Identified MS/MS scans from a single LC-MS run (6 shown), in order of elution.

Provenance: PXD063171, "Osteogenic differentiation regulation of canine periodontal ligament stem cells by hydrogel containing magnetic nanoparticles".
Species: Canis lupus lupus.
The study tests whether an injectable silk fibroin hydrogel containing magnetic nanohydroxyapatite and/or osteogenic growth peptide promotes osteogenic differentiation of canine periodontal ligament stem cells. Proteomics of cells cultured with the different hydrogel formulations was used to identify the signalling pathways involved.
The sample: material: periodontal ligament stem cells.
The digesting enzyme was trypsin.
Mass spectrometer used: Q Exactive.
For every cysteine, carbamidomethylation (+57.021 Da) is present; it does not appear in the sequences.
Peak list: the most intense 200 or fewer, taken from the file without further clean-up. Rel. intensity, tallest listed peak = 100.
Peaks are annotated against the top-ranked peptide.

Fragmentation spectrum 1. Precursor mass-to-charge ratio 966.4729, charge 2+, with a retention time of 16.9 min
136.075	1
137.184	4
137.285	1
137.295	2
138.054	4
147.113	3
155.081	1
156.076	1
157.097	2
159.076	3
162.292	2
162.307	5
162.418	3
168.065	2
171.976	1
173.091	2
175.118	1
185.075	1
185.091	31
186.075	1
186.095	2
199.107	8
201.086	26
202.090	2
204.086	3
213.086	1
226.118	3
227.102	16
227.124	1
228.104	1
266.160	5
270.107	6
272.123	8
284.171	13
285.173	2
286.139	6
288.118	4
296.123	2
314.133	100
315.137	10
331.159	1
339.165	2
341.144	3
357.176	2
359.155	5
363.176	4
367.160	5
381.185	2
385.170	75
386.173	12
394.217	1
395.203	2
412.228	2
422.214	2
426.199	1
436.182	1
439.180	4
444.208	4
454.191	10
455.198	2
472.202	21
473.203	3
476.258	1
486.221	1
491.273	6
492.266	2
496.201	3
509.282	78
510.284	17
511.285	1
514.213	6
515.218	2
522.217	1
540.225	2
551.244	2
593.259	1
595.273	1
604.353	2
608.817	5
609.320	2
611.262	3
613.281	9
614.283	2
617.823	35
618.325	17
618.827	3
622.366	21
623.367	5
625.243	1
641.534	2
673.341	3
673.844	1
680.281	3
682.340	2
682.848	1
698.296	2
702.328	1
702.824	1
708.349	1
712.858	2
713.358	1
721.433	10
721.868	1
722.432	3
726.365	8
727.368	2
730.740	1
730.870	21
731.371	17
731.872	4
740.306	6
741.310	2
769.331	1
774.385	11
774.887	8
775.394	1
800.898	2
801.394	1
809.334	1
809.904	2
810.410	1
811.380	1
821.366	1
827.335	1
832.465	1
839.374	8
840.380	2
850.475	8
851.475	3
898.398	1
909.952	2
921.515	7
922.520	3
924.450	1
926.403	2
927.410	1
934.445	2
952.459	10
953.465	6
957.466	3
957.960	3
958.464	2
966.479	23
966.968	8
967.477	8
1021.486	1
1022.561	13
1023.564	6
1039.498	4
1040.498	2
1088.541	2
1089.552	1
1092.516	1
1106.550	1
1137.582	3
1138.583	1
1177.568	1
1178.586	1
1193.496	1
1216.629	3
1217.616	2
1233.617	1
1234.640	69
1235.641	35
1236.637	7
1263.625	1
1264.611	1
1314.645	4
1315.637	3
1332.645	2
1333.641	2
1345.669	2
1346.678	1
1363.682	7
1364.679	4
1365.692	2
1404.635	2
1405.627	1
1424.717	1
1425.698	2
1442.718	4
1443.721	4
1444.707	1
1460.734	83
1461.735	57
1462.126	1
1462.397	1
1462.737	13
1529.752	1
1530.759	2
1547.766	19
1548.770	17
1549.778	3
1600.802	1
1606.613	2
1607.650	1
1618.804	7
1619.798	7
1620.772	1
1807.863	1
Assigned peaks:
314.133: b3
1460.734: y13
509.282: y4
385.170: b4
1234.640: y11
1461.735: y13 M+1
617.823: y11 2+
1235.641: y11 M+1
185.091: b2
201.086: int AE
622.366: y5
730.870: y13 2+
472.202: b5
1547.766: y14
510.284: y4 M+1
731.371: y13 2+ M+1
618.325: y11 2+ M+1
1548.770: y14 M+1
227.102: int PE
1022.561: y9
1462.737: y13 M+2
284.171: y2
386.173: b4 M+1
774.385: y14 2+
721.433: y6
315.137: b3 M+1
454.191: b5-H2O
613.281: int PDTAEV
774.887: y14 2+ M+1
272.123: int AEA
199.107: int PE-CO
850.475: y7
1619.798: y15 M+1
921.515: y8
1363.682: y12
1236.637: y11 M+2
1618.804: y15
491.273: y4-H2O
514.213: int PDTAE
1023.564: y9 M+1
270.107: int EAS-H2O
286.139: a3
623.367: y5 M+1
367.160: b4-H2O
608.817: y11-H2O 2+
266.160: y2-H2O
359.155: int AEAS
288.118: int EAS
731.872: y13 2+ M+2
1364.679: y12 M+1
1443.721: y13-H2O M+1
1442.718: y13-H2O
363.176: int PQH
444.208: a5
439.180: int PEPD
1549.778: y14 M+2
473.203: b5 M+1
957.960: p-H2O 2+ M+1
673.341: y12-H2O 2+
618.827: y11 2+ M+2
159.076: int AS
147.113: y1
680.281: b7-H2O
611.262: int PEPDTA
957.466: p-H2O 2+
1216.629: y11-H2O
722.432: y6 M+1
851.475: y7 M+1
922.520: y8 M+1
1137.582: y10
226.118: int PQ
1345.669: y12-H2O
173.091: int TA
296.123: b3-H2O
357.176: a4
551.244: b6-H2O
1217.616: y11-NH3
186.095: b2 M+1
1530.759: y14-H2O M+1
698.296: b7
157.097: a2
540.225: int PEPDT
809.904: y15 2+
682.340: y12 2+
202.090: int AE M+1
395.203: y3-NH3
614.283: int PDTAEV M+1
455.198: b5-H2O M+1
1365.692: y12 M+2
515.218: int PDTAE M+1
958.464: p-H2O 2+ M+2
909.952: y17 2+
609.320: y11-H2O 2+ M+1
285.173: y2 M+1
412.228: y3
800.898: y15-H2O 2+
213.086: int PD
775.394: y14 2+ M+2
1529.752: y14-H2O
721.868: y13-H2O 2+
673.844: y12-H2O 2+ M+1
394.217: y3-H2O
1138.583: y10 M+1
511.285: y4 M+2
832.465: y7-H2O
810.410: y15 2+ M+1
1193.496: b12-H2O
1600.802: y15-H2O
228.104: int PE M+1
801.394: y15-H2O 2+ M+1
1346.678: y12-H2O M+1
476.258: int LPQH
155.081: int TA-H2O
First choice: (ac)-AAEASPEPDTAEVLPQHK
ID confidence: confident
Protein's organism: Canis lupus

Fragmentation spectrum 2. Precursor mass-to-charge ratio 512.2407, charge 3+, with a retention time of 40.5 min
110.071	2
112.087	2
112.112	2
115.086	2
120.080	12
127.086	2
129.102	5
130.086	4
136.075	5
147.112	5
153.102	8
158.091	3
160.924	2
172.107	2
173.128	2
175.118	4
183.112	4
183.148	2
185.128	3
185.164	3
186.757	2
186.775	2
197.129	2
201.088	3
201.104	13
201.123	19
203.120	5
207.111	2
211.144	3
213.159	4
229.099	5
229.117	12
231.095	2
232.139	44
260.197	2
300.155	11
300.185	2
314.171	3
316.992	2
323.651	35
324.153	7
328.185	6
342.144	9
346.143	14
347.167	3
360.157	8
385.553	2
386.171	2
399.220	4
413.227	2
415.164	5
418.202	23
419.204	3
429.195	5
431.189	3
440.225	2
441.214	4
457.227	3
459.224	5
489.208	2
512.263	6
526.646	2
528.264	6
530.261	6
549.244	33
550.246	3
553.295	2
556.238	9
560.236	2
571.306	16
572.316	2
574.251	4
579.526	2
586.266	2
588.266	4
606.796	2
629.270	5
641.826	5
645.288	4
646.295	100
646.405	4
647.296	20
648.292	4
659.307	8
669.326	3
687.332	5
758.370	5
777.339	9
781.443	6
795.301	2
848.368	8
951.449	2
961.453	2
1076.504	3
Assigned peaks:
646.295: y6
232.139: y2
323.651: y6 2+
549.244: y5
418.202: y4
647.296: y6 M+1
201.123: a2
346.143: int MVD
201.104: int MP-CO
229.117: b2
300.155: int DLA
556.238: b5-H2O
342.144: b3-H2O
777.339: y7
848.368: y8
360.157: b3
324.153: y6 2+ M+1
328.185: int VDL
229.099: int MP
459.224: b4
687.332: b6
758.370: b7
415.164: int PMAD
629.270: y6-NH3
441.214: b4-H2O
175.118: y1
399.220: int VDLA
574.251: b5
645.288: y12-NH3 2+
347.167: y3
669.326: b6-H2O
185.128: int LA
158.091: y1-NH3
550.246: y5 M+1
201.088: y4-NH3 2+
419.204: y4 M+1
961.453: y9
112.087: imm R-NH3
First choice: EVMVDLAMPMADGR
ID confidence: confident
Protein's organism: Canis lupus

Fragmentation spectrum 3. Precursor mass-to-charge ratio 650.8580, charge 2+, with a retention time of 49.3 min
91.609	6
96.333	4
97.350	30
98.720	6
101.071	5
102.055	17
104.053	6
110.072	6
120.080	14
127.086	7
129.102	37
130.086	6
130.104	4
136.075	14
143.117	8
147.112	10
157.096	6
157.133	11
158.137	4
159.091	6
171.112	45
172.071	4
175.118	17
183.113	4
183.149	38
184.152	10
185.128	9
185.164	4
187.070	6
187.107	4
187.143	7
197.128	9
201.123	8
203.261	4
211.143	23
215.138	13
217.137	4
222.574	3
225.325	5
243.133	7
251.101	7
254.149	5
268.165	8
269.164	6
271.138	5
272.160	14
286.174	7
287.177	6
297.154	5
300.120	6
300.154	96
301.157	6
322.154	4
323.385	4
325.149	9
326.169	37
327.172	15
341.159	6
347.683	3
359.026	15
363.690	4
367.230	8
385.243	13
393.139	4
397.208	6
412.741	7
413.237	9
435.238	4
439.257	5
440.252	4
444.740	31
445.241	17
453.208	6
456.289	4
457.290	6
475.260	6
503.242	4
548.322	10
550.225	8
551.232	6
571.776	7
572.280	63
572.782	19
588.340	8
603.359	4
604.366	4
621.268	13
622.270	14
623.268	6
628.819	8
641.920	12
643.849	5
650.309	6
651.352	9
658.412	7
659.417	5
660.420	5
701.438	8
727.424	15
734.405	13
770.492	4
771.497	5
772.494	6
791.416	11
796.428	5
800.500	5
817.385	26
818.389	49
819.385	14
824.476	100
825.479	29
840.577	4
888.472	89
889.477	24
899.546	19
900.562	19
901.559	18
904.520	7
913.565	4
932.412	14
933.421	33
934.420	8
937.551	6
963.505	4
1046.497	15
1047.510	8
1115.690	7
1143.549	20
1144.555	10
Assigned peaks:
824.476: y7-CH4SO
300.154: b3
888.472: y7
171.112: b2
444.740: y7 2+
825.479: y7-CH4SO M+1
889.477: y7 M+1
175.118: y1
102.055: imm E
445.241: y7 2+ M+1
727.424: y6-CH4SO
272.160: a3
734.405: y5
385.243: a4
791.416: y6
548.322: y4
413.237: b4
143.117: a2
268.165: int LPG
412.741: y7-CH4SO 2+
104.053: imm M
937.551: y8-CH4SO
341.159: int PGW
397.208: int GELP
301.157: b3 M+1
159.091: imm W
322.154: y2
435.238: y3
First choice: LGELPGWILM(ox)R
ID confidence: confident

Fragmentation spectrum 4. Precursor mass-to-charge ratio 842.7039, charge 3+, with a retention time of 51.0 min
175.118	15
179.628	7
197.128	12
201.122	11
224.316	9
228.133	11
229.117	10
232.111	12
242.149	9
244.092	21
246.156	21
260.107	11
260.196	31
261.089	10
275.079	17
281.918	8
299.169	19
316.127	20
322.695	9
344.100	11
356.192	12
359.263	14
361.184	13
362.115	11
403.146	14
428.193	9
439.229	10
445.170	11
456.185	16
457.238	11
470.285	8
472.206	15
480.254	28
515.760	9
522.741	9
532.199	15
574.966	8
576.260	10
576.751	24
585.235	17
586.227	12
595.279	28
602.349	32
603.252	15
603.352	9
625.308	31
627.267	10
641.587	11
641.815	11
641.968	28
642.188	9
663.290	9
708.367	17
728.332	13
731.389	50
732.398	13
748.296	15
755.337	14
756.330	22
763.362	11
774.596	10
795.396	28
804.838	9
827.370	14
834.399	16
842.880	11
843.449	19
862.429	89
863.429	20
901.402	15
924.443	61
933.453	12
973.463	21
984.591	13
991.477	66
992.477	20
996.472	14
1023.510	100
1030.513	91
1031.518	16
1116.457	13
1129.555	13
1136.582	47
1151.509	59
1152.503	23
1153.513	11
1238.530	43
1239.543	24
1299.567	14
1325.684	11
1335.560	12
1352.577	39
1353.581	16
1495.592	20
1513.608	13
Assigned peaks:
862.429: y7
991.477: y8
1151.509: y9
731.389: y6
1238.530: y10
1352.577: y11
602.349: y5
260.196: y2
625.308: b6-H2O
1239.543: y10 M+1
1152.503: y9 M+1
973.463: y8-H2O
992.477: y8 M+1
863.429: y7 M+1
1495.592: y12-NH3
299.169: b3
1353.581: y11 M+1
472.206: int ENEV
901.402: b8
748.296: y12-NH3 2+
996.472: b9-H2O
359.263: y3
755.337: b7-NH3
732.398: y6 M+1
356.192: b4
1335.560: y11-NH3
457.238: b5
1153.513: y9 M+2
445.170: int WEE
576.260: y9 2+
439.229: b5-H2O
603.352: y5 M+1
804.838: y13-NH3 2+
First choice: GLQGTWEELCNSCEMENEVLK
ID confidence: confident

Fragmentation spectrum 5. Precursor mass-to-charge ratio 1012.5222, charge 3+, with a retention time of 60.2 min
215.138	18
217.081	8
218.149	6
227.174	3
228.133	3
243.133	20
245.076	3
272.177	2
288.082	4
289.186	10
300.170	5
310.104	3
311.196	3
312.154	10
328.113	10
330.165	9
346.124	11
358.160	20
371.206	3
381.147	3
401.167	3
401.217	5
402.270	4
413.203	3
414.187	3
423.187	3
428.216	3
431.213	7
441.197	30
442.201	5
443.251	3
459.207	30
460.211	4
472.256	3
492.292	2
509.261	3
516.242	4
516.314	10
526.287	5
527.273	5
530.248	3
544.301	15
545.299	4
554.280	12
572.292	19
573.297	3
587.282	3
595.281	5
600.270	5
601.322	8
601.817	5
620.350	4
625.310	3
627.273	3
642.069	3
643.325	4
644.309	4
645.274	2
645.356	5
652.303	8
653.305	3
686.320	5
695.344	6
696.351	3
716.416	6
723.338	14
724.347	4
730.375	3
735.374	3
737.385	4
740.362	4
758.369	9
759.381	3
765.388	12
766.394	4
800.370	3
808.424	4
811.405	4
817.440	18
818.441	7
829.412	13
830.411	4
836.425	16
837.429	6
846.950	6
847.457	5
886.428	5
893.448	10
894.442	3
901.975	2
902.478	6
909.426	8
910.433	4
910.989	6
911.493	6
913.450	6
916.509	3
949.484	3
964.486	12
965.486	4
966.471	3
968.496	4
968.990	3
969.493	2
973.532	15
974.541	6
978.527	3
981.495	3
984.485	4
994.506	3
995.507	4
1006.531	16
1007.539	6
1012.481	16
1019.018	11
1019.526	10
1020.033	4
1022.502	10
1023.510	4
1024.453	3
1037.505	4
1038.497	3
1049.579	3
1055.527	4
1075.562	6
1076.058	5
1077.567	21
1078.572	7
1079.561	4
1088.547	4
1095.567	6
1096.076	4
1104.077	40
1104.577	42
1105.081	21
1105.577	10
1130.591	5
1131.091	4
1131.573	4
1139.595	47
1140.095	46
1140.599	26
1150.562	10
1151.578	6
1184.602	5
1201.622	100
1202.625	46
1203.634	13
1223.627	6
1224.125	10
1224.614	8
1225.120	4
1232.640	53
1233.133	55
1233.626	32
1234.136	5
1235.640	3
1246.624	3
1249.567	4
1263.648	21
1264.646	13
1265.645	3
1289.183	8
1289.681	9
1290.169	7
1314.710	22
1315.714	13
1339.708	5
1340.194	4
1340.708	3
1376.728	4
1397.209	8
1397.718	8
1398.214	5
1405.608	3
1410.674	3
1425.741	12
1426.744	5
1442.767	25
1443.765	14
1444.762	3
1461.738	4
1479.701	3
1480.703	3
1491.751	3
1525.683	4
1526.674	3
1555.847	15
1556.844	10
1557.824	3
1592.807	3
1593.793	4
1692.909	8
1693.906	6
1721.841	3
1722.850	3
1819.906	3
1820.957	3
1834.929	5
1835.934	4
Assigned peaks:
1201.622: y12
1233.133: y23 2+ M+1
1232.640: y23 2+
1139.595: y22 2+
1202.625: y12 M+1
1140.095: y22 2+ M+1
1104.577: y21 2+ M+1
1104.077: y21 2+
1233.626: y23 2+ M+2
459.207: b4
441.197: b4-H2O
1140.599: y22 2+ M+2
1442.767: y14
1314.710: y13
1105.081: y21 2+ M+2
243.133: b2
358.160: b3
572.292: b5
817.440: y8
215.138: a2
544.301: a5
1555.847: y15
973.532: y10
1443.765: y14 M+1
1315.714: y13 M+1
829.412: b7
1203.634: y12 M+2
1425.741: y14-NH3
554.280: b5-H2O
1019.018: y19 2+
346.124: int EDT
328.113: int EDT-H2O
516.314: y5
1019.526: y19 2+ M+1
1224.125: y23-NH3 2+
289.186: y3
1556.844: y15 M+1
1105.577: y21 2+ M+3
1289.681: y24 2+ M+1
758.369: b6
330.165: a3
1397.718: y26 2+ M+1
217.081: int DT
1692.909: y16
1289.183: y24 2+
1397.209: y26 2+
601.322: y12 2+
818.441: y8 M+1
431.213: a4
1693.906: y16 M+1
1095.567: y21-NH3 2+
910.989: y17 2+
1075.562: y20 2+
1223.627: y23-H2O 2+
902.478: y17-NH3 2+
974.541: y10 M+1
911.493: y17 2+ M+1
846.950: y16 2+
218.149: y2
1076.058: y20 2+ M+1
1834.929: b16
1184.602: y12-NH3
1426.744: y14-NH3 M+1
442.201: b4-H2O M+1
300.170: int LW
1130.591: y22-H2O 2+
645.356: y6
1398.214: y26 2+ M+2
847.457: y16 2+ M+1
886.428: b8
1234.136: y23 2+ M+3
1339.708: y25 2+
401.217: int TLW
811.405: b7-H2O
1835.934: b16 M+1
460.211: b4 M+1
545.299: a5 M+1
968.496: y18 2+
402.270: y4
1131.091: y22-H2O 2+ M+1
1593.793: b14
740.362: b6-H2O
1461.738: y27 2+
516.242: int DTLW
1020.033: y19 2+ M+2
830.411: b7 M+1
1096.076: y21-NH3 2+ M+1
1722.850: b15 M+1
1444.762: y14 M+2
1820.957: y17
730.375: a6
1480.703: b13
472.256: int TLWA
228.133: int NL
573.297: b5 M+1
428.216: int AENL
371.206: int LWA
1721.841: b15
916.509: y9
968.990: y18 2+ M+1
245.076: int ED
981.495: b9-H2O
969.493: y18 2+ M+2
272.177: int LW-CO
492.292: int HIQL
901.975: y17-H2O 2+
First choice: LEDTLWAGLTDQHIQLPMGVTAENLAAK
ID confidence: confident

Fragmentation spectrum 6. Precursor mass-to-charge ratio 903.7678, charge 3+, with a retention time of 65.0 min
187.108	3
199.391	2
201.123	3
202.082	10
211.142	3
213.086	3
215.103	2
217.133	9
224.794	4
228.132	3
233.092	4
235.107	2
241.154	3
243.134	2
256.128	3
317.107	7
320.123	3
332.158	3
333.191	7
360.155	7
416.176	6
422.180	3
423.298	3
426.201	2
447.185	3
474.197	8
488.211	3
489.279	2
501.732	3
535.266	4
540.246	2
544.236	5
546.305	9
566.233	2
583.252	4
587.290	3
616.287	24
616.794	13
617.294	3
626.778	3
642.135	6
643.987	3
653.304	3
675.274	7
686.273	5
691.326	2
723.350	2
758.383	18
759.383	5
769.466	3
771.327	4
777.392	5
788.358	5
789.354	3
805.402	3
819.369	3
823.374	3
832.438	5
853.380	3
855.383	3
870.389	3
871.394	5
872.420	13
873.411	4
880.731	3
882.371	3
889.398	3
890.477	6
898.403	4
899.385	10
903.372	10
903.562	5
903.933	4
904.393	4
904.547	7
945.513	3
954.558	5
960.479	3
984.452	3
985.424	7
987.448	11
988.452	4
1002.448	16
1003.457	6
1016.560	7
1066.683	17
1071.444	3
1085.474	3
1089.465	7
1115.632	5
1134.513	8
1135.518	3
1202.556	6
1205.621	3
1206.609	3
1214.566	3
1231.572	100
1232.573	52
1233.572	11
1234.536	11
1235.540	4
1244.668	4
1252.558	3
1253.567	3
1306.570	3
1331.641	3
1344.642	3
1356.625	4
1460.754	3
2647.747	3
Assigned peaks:
1231.572: y11
1232.573: y11 M+1
616.287: y11 2+
758.383: y7
1002.448: b9
872.420: y8
616.794: y11 2+ M+1
1234.536: b11-H2O
1233.572: y11 M+2
987.448: y9
202.082: b2
546.305: y5
474.197: int DVQM
1134.513: y10
675.274: b6
333.191: y2
317.107: b3
985.424: b9-NH3
360.155: int MLD
1003.457: b9 M+1
416.176: b4
788.358: b7
544.236: b5
759.383: y7 M+1
686.273: int PFDNPD
1235.540: b11-H2O M+1
771.327: b7-NH3
988.452: y9 M+1
1252.558: b11
984.452: b9-H2O
213.086: int PD
1253.567: b11 M+1
1344.642: y12
1135.518: y10 M+1
201.123: int SL
228.132: int VQ
617.294: y11 2+ M+2
855.383: y8-NH3
187.108: int DV-CO
211.142: int IP
489.279: y4
215.103: int DV
First choice: NSDVQMLDVYSLIPFDNPDGGVWK
ID confidence: confident